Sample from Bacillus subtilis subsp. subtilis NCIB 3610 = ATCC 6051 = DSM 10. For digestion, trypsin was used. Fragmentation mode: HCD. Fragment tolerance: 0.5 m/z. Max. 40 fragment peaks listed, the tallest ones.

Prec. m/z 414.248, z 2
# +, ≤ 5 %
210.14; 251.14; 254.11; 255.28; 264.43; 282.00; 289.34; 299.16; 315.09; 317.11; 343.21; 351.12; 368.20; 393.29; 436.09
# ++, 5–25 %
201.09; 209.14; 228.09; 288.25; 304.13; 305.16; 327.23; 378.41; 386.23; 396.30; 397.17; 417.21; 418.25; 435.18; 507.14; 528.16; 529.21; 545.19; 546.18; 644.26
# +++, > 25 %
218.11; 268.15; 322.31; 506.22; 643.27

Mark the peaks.
* 435.18 = y3 +LFR
* 506.22 = y4 +A
* 643.27 = y5 +H
* 393.29 = b4
* 417.21 = y3-H2O
* 418.25 = y3-NH3
* 304.13 = b3-H2O or y2-H2O
* 436.09 = y3+i
* 507.14 = y4+i
* 644.26 = y5+i

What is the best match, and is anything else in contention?
AIHALFR [99%]

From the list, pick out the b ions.
b4.

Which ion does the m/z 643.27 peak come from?
At m/z 643.27: y5, corresponding to the last 5 residues (HALFR), charge 1+.

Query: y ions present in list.
y3, y4 and y5.